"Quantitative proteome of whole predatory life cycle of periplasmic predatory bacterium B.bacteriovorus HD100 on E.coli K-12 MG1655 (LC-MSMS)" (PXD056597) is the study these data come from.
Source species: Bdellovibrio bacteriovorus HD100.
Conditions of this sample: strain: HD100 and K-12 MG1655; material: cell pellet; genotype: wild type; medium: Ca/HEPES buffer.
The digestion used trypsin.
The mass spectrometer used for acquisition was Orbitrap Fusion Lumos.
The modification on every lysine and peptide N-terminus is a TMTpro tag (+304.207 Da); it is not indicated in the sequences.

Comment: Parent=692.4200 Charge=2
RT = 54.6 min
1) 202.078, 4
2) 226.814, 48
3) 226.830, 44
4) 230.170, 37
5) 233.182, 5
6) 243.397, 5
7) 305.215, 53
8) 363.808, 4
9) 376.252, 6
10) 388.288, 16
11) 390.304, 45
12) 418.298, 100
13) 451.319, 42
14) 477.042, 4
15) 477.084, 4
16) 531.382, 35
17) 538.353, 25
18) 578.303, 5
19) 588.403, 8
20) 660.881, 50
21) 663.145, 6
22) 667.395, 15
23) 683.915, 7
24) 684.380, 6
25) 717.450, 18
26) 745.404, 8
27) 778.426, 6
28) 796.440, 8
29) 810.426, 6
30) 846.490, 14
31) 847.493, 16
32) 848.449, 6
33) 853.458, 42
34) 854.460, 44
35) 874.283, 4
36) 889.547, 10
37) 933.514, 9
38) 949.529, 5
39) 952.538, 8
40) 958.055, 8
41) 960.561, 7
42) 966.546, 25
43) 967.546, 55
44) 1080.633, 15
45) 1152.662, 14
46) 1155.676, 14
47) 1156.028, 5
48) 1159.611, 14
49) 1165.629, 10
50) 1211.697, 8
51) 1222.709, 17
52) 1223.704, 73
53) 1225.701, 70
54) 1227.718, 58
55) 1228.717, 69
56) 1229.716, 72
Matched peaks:
y1 451.319
y2 538.353
y3 667.395
y4 796.440
y5 853.458
y6 966.546
b1 418.298
b2 531.382
b3 588.403
b4 717.450
b5 846.490
b6 933.514
y4-H2O 778.426
a1 390.304
tag ion 305.215
y5 isotope 854.460
Rank 1: IIGEESK
Certainty: 99%
PTMs: only the fixed ones; Elemental formula: C49[13C]14H108N10[15N]4O19; Precursor mass error: -0.9 ppm; Intensity explained: 37%; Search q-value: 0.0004; Neutral mass: 1382.825 Da